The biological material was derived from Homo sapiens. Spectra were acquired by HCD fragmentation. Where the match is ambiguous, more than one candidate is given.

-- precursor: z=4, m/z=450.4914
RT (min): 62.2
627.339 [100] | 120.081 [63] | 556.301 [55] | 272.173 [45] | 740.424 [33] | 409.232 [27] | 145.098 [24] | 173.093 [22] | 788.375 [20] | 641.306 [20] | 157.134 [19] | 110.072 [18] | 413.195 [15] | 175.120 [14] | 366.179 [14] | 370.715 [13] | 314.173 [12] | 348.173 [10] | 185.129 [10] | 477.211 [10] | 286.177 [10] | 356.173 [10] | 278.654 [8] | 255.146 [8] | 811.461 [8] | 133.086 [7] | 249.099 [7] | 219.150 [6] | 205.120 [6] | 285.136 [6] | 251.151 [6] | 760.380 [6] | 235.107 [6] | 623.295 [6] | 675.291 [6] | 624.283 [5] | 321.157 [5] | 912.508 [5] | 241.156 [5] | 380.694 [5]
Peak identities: y1 +R = 175.120 | y2 +P = 272.173 | y3 +H = 409.232 | y3++ = 205.120 | y4 +F = 556.301 | y4++ = 278.654 | y5 +A = 627.339 | y5++ = 314.173 | y6 +I = 740.424 | y6++ = 370.715 | y7 +A = 811.461 | y8 +T = 912.508 | b3 +FQH = 413.195 | b5 +ID = 641.306 | b5++ = 321.157 | b6 +F = 788.375 | y2-NH3 = 255.146 | b5-H2O = 623.295 | b5-NH3 = 624.283 | a6 = 760.380 | TA-CO internal = 145.098 | AI-CO internal = 157.134 | TA internal = 173.093 | AI internal = 185.129 | HI internal = 251.151 | FH internal = 285.136 | TAI internal = 286.177 | AFH internal = 356.173 | HID internal = 366.179 | imm H = 110.072 | imm F = 120.081
Shortlist:
#1 FQHIDFVTAIAFHPR, confident, 99%
Molecular formula: C86H123N23O20
Error: +2.8 ppm
Bonds covered: 11 of 14
Protein match: WD repeat-containing protein 44 (WDR44, Q5JSH3)
Position in protein: 644-658
Protein's organism: Homo sapiens